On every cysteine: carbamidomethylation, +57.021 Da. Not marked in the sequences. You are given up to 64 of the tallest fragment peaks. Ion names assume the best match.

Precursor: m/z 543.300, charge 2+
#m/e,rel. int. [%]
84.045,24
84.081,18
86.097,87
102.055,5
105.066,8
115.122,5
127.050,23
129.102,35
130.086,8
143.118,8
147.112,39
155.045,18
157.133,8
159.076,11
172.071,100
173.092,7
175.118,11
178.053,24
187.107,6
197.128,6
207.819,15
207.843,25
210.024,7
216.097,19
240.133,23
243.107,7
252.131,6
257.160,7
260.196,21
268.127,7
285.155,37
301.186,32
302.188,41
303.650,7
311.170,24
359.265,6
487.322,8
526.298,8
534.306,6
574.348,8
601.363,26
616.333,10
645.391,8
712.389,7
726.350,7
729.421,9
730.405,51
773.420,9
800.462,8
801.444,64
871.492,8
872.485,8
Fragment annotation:
y1+	147.112
y2+	260.196
y3+	359.265
y5+	487.322
y6+	601.363
y6++	301.186
y7+	730.405
y8+	801.444
b2+	172.071
b3+	285.155
y1-H2O+	129.102
y1-NH3+	130.086
b2-NH3+	155.045
b3-NH3+	268.127
a3+	257.160
int. NGA	243.107
immonium E-H2O	84.045
immonium K-NH3	84.081
immonium L/I	86.097
immonium E	102.055
Candidate: GNLAENGAVIK, probability 0.99
Modified residues: none; Chemical formula: C46H80N14O16; Calculated mass: 1084.5877 Da; Intensity explained: 61%; Backbone bonds with an ion: 8 of 10; From protein: Dihydroxy-acid dehydratase (ilvD, A0A9R0U763); Protein positions: 429-439; Species: Amycolatopsis mediterranei; Order not fixed by the main ion series: G1-N2, G7-A8

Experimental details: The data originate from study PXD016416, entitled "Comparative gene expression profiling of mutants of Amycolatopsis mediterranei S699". Taxonomy: Amycolatopsis mediterranei S699. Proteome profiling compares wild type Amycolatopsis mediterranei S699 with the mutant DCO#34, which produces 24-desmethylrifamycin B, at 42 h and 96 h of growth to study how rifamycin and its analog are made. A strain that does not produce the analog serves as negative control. The sample: material: cells. The enzyme used for digestion was trypsin. The mass spectrometer used for acquisition was Q Exactive.